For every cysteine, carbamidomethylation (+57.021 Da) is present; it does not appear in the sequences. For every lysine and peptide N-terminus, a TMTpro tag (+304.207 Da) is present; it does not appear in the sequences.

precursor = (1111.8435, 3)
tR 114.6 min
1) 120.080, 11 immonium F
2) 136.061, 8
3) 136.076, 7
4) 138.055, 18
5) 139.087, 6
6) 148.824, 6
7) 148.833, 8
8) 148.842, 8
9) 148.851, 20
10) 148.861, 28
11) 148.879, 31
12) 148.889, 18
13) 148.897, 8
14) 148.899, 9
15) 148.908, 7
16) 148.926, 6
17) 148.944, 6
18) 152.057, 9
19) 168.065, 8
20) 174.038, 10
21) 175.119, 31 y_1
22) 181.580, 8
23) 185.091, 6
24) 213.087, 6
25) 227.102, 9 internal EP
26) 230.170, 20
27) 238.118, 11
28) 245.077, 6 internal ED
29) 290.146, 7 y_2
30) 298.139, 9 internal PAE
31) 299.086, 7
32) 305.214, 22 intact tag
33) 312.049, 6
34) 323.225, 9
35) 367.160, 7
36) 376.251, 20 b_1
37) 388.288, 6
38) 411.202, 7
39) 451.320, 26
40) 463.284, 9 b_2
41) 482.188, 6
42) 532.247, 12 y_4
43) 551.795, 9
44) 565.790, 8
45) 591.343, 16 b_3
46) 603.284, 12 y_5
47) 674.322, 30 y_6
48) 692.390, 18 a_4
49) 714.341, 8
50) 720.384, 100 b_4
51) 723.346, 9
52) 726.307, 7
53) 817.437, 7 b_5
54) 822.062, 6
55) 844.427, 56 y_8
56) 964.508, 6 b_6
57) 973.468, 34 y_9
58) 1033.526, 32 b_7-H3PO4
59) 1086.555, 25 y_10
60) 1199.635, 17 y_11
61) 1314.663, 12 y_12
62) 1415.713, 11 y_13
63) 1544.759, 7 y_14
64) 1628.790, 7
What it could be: {"ASQEPFS[Phospho]PAEDVM[Oxidation]ETDLLEGLAANQDR": "99%"}
Mods: phosphorylation on S7 and oxidation on M13
Formula: C131[13C]7H219N34[15N]2O55PS
Error: +0.2 ppm
Cleavages seen: 18 of 26
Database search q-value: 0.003
Measured neutral mass: 3332.509 Da

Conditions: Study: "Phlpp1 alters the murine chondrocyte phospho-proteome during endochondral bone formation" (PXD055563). The sample was obtained from Mus musculus. Conditions of this sample: material: chondrocytes; extract: phosphopeptide enriched (Fe-NTA); fraction: 09. Digestion enzyme: trypsin. The instrument was Orbitrap Fusion Lumos.